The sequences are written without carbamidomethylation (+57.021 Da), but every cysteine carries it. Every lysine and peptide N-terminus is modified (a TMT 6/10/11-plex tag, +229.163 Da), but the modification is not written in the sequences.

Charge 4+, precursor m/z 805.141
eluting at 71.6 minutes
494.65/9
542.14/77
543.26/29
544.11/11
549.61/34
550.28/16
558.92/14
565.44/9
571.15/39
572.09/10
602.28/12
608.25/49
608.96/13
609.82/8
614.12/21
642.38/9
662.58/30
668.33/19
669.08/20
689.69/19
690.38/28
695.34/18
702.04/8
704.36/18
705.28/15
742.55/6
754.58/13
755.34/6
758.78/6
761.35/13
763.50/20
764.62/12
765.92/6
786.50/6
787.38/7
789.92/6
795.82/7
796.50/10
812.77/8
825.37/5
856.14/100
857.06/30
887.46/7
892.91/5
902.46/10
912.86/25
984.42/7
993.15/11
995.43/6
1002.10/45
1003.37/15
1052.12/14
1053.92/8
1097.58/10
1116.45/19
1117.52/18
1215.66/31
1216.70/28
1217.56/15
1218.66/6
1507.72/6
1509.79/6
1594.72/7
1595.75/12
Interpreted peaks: 542.14: y11³⁺, 549.61: y7²⁺, 558.92: b8²⁺, 571.15: y12³⁺, 608.25: b9²⁺ or y13-H2O³⁺, 614.12: y13³⁺, 642.38: y9²⁺, 668.33: y14³⁺, 742.55: y4, 754.58: b11²⁺, 812.77: y11²⁺, 856.14: y12²⁺, 993.15: y14-H2O²⁺, 1002.10: y14²⁺, 1003.37: b15²⁺, 1097.58: y7, 1116.45: b8, 1215.66: b9, 1216.70: b9 13C, 1507.72: b11, 1509.79: y10-NH3, 1594.72: b12
Rank 1: EALPMDTEVYESPY[Phospho]ADPEEIRPK
Probability: 90%
Lower-ranked matches: none close
Calculated mass: 3216.5344 Da | Backbone bonds with an ion: 9 of 22 | Observed mass: 3216.535 Da

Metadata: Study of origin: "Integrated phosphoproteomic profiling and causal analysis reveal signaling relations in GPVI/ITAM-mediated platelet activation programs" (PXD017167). The sample derives from Homo sapiens. Sample details: material: washed platelets; clinical group: healthy; extract: phosphotyrosine immunoaffinity enriched peptides. enzyme=trypsin. Spectra were acquired by CID fragmentation; the instrument was Orbitrap Fusion ETD. Fragment m/z values are accurate only to about 0.5.